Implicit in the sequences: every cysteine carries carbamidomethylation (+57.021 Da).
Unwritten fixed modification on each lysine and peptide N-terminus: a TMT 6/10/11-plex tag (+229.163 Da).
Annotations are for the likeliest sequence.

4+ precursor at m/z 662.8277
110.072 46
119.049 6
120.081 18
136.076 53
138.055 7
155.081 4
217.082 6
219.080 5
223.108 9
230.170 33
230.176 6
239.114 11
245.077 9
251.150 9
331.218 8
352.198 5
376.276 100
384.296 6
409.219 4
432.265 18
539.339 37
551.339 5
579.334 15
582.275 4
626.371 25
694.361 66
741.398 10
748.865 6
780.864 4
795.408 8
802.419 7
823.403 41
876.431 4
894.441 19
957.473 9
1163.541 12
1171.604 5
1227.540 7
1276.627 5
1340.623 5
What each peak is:
ion	m/z
H immonium	110.07
F immonium	120.08
Y immonium	136.08
SE internal	217.08
AM[Oxidation] internal	219.08
intact tag	230.17
HT internal	239.11
DE internal	245.08
LH internal	251.15
b1	331.22
LHT internal	352.20
y1	376.28
b2	432.27
y2	539.34
a3	551.34
b3	579.33
y3	626.37
b4	694.36
y4	741.40
b12-H2O++	780.86
y12-H2O++	795.41
b5	823.40
b6-H2O	876.43
b6	894.44
y6	957.47
b9-CH4SO	1163.54
y8	1171.60
b9	1227.54
b10-CH4SO	1276.63
b10	1340.62
Call: TTFDEAM[Oxidation]ADLHTLSEDSYK
Posterior probability: 0.99
Molecular formula: C109[13C]8H180N24[15N]2O41S | Precursor mass error: +3.3 ppm | Matched intensity: 91% | Bonds covered: 14 of 18 | Protein match: 14-3-3 protein sigma (SFN, P31947) | Residues: 196-214 | Protein's organism: Homo sapiens | Neutral mass: 2647.282 Da

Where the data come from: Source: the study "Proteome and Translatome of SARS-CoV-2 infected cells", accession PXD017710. Source organism: Homo sapiens. Sample conditions: run type: fraction series; material: cells; fraction: 3. The protein sample was treated with trypsin for digestion. Fragmentation: HCD; instrument: Q Exactive HF.